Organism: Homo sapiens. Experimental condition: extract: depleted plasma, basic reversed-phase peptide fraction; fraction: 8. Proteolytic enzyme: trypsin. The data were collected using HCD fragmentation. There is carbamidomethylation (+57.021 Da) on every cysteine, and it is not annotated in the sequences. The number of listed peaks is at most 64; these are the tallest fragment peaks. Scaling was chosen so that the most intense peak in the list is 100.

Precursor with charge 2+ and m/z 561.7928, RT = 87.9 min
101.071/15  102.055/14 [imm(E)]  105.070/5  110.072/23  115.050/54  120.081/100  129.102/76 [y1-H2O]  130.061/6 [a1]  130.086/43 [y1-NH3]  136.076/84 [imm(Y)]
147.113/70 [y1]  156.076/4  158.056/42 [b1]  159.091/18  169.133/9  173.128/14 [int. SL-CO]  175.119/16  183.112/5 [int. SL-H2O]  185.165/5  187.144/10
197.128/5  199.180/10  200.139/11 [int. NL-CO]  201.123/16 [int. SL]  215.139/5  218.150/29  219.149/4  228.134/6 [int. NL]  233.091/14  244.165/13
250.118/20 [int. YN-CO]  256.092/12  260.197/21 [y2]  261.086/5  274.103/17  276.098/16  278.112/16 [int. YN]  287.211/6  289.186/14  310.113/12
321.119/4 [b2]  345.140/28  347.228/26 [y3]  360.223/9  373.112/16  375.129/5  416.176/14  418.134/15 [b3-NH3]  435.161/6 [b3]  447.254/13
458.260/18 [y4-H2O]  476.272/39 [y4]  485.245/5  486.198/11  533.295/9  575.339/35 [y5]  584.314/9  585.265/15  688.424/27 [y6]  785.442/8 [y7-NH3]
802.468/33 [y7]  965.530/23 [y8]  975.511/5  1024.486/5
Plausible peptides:
- [Carbamyl]-NYNLVESLK, probability 0.99
Formula: C49H79N13O17
Cleavages seen: 8 of 8
Source protein: Heparin cofactor 2 (SERPIND1, P05546)
Taxon: Homo sapiens
Precursor neutral mass: 1121.571 Da
Order not shown by the fragments: none